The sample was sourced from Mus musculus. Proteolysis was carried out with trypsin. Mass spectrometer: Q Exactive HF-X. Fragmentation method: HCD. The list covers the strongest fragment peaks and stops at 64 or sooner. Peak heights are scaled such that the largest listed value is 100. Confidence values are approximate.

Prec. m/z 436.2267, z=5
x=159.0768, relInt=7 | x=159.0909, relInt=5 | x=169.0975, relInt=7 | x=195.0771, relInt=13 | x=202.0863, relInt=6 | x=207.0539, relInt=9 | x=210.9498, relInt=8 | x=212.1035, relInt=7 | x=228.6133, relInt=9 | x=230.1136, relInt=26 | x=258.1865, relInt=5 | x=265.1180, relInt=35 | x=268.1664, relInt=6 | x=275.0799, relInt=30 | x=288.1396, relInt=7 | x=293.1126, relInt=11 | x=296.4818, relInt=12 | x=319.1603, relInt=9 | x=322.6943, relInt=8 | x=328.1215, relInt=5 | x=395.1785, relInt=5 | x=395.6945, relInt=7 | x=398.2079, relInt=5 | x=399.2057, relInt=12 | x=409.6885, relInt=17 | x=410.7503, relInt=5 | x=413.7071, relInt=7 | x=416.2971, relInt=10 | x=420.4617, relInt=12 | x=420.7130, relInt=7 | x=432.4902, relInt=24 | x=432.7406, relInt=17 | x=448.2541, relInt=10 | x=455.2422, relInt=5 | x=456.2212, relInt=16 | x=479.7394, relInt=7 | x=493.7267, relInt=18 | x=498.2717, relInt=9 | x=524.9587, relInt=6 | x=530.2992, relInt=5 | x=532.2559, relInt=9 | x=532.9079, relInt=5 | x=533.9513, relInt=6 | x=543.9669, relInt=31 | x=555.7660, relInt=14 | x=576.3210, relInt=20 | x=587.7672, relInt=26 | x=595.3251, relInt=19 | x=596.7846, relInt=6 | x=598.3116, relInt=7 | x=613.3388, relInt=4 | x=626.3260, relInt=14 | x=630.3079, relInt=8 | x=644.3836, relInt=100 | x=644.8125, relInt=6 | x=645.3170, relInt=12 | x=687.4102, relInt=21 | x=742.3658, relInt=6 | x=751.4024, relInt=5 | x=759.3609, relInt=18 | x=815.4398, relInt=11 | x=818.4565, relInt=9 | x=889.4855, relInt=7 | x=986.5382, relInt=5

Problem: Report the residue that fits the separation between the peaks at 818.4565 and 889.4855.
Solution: That is a gap of 71.0290, so it matches alanine (A) (residue mass 71.0371).

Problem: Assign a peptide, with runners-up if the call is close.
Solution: YETGPGGTSRGKPAMGDVLRK
Probability: 99%
Close rivals: none

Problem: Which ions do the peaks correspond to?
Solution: {"y3": 416.30, "y4++": 258.19, "y6": 687.41, "y7": 818.46, "y8": 889.49, "y9": 986.54, "y15+++": 524.96, "y16++": 815.44, "y16+++": 543.97, "y17+++": 576.32, "y18+++": 595.33, "b2": 293.11, "b13++": 644.81, "b12-NH3++": 587.77, "a2": 265.12, "internal GPG": 212.10}

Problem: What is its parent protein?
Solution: FMR1-interacting protein NUFIP2 (Nufip2, Q5F2E7), residues 282 to 302.

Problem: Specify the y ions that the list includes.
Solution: y3, y4, y6, y7, y8, y9, y15, y16, y17 and y18.